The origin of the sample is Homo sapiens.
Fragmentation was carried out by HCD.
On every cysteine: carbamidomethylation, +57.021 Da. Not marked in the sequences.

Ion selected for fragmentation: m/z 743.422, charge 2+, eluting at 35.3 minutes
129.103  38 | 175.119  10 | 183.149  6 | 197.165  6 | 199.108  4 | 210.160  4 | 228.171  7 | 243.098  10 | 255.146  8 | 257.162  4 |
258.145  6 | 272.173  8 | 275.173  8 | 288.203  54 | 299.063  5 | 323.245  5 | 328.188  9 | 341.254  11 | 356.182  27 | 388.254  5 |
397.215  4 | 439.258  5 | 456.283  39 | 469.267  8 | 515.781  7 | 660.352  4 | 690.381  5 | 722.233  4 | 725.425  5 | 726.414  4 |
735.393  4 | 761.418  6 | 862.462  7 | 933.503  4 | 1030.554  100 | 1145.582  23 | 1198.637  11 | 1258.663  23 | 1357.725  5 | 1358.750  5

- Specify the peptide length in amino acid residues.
  14 amino acid residues.

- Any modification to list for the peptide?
  No, there is none to report.

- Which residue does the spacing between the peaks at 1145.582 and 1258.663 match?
  The interval measures 113.081 and matches leucine or isoleucine (L/I), residue mass 113.084.

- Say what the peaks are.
  175.119 [y1 +R] | 288.203 [y2 +L] | 690.381 [y6] | 761.418 [y7 +A] | 862.462 [y8 +T] | 933.503 [y9 +A] | 1030.554 [y10 +P] | 515.781 [y10(2+)] | 1145.582 [y11 +D] | 1258.663 [y12 +I] | 1357.725 [y13 +V] | 228.171 [b2 +KV] | 341.254 [b3 +I] | 456.283 [b4 +D] | 725.425 [b7 +PAT] | 1198.637 [b12] | 210.160 [b2-H2O] | 323.245 [b3-H2O] | 439.258 [b4-NH3] | 328.188 [int VID]

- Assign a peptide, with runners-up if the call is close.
  KVIDPATATSVDLR
Assignment confidence: high, 99%

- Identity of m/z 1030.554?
  At m/z 1030.554 the ion is y10, which denotes the last 10 residues (PATATSVDLR), charge 1+.

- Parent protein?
  T-complex protein 1 subunit delta (CCT4, P50991), residues 193 to 206.